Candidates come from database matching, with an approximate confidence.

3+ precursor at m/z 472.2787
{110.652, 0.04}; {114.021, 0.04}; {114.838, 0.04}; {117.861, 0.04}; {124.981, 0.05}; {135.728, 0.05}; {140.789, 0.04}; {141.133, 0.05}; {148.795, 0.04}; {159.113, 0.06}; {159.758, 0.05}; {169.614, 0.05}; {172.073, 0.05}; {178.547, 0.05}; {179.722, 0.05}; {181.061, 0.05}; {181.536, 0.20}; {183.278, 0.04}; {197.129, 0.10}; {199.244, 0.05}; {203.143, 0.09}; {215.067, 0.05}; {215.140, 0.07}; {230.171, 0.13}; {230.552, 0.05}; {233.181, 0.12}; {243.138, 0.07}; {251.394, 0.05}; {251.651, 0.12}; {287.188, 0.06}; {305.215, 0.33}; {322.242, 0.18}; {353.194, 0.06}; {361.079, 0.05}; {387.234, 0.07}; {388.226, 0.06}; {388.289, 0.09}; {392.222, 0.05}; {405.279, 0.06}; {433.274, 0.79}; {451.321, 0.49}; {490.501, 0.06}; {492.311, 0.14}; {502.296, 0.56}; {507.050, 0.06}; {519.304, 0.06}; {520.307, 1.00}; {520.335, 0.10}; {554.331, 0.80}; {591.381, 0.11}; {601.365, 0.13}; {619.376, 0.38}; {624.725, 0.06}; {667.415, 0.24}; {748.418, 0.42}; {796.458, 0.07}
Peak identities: 451.321 -> y1 | 554.331 -> y2 | 667.415 -> y3 | 796.458 -> y4 | 433.274 -> b1 | 520.307 -> b2 | 619.376 -> b3 | 748.418 -> b4 | 502.296 -> b2-H2O | 601.365 -> b3-H2O | 405.279 -> a1 | 492.311 -> a2 | 591.381 -> a3 | 305.215 -> intact tag
Hits:
  [TMTpro]-QSVELCK[TMTpro] - 0.99
Calculated monoisotopic mass: 1413.8147 Da | Share of listed intensity explained: 66% | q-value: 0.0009

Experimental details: The biological material was derived from Mus musculus. Sample conditions: strain: Ts65Dn x B6C3F1 offspring; material: cerebral cortex synaptic fraction; extract: Triton-insoluble synaptic fraction. The digestion used trypsin. The mass spectrometer was Orbitrap Fusion.